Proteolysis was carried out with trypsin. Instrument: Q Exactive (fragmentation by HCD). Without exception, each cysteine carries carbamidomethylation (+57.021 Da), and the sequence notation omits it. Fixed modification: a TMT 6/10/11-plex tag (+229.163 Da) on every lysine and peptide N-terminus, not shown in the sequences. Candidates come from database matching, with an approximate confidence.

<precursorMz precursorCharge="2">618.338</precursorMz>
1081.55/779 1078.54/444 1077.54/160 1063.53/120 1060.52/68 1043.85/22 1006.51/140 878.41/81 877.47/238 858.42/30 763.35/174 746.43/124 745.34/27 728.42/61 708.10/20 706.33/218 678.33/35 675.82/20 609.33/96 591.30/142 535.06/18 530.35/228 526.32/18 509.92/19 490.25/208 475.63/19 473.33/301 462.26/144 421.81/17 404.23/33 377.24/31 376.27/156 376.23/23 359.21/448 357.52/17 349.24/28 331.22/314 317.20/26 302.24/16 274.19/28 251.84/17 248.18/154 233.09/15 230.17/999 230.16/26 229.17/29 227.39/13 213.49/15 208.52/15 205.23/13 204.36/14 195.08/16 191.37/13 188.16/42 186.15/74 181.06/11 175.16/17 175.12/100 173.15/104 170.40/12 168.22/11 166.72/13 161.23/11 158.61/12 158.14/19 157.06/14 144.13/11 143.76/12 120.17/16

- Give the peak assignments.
  tag ion = 230.17, a1 = 331.22, b1 = 359.21, y1 = 376.27, a2 = 462.26, y2 = 473.33, b2 = 490.25, y3 = 530.35, a3 = 591.30, parent-18^2 = 609.33, a4 = 678.33, b4 = 706.33, y5-18 = 728.42, b5-18 = 745.34, y5 = 746.43, b5 = 763.35, y6 = 877.47

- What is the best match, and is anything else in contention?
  {"EMESGPK": "90%"}

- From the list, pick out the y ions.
  y1, y2, y3, y5 and y6.

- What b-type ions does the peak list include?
  b1, b2, b4 and b5.

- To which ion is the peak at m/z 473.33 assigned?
  The annotation at m/z 473.33 is y2, which stands for the last 2 residues (PK), charge 1+.